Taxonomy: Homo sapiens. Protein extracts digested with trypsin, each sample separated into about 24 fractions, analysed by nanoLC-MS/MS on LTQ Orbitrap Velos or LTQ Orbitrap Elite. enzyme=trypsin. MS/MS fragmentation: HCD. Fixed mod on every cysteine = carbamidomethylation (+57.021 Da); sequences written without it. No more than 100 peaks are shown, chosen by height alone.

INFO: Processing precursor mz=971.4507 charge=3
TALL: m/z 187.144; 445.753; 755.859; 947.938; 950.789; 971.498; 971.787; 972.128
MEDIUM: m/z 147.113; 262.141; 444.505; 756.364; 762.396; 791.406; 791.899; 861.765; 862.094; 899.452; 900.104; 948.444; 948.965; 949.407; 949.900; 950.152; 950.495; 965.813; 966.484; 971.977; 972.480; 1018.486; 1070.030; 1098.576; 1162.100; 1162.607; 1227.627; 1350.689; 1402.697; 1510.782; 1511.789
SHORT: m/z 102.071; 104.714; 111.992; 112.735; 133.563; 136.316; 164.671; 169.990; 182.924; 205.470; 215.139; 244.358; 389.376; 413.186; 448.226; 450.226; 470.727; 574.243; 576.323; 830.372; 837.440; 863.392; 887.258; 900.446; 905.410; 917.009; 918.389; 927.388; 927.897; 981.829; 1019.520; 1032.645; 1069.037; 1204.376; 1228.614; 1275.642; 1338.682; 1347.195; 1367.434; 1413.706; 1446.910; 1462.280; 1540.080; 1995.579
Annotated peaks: 147.11 = y1 +K, 262.14 = y2 +D, 448.23 = y3 +W, 576.32 = y4 +K, 762.40 = y6 +AD, 899.45 = y7 +H, 450.23 = y7²⁺, 755.86 = y12²⁺, 947.94 = y16²⁺, 215.14 = b2 +TI, 905.41 = b8, 1018.49 = b9 +I, 187.14 = a2, 413.19 = int PWE, 756.36 = y12²⁺ isotope, 948.44 = y16²⁺ isotope
Best hit: TIDNM[+15.9949]GKEIPTDAPWEAQHADKWDK (prob. 0.90)
Theoretical neutral mass: 2911.3447 Da; Error: -4.9 ppm; Share of listed intensity explained: 22%; Bond coverage: 10 of 24; Protein match: Amine oxidase [flavin-containing] A (MAOA, P21397); Residues: 130-154; Residues the ladder does not order: T1-I2, D3-E8, P10-A13, P14-Q18, A20-D21